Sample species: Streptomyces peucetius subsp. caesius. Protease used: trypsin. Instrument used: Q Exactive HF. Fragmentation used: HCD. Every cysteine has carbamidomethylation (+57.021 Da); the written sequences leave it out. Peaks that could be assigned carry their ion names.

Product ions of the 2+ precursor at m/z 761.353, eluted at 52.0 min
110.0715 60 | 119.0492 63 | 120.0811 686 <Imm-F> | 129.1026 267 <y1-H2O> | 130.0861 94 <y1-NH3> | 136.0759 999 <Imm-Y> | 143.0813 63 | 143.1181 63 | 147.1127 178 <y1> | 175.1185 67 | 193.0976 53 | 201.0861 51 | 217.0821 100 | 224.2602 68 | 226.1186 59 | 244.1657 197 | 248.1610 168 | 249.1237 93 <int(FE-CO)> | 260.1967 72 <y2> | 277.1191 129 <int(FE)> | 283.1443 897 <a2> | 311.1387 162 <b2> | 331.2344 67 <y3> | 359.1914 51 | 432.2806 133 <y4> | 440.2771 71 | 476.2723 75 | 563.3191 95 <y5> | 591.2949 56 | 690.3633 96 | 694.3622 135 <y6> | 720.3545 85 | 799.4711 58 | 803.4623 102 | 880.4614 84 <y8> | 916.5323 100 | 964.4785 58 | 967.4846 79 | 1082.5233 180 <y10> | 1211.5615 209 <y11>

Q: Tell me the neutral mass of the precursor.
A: That works out to 1520.691 Da: (m/z − 1.00728) × 2.

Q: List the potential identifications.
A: YFEDSSVMMTALK (99%)
Probable co-eluting peptide: TDFDKLIVDVETK (2+, m/z 761.91): b2 217.0821, y2 248.1610, y4 476.2723, y5 591.2949, y6 690.3633, b6 720.3545, y8 916.5323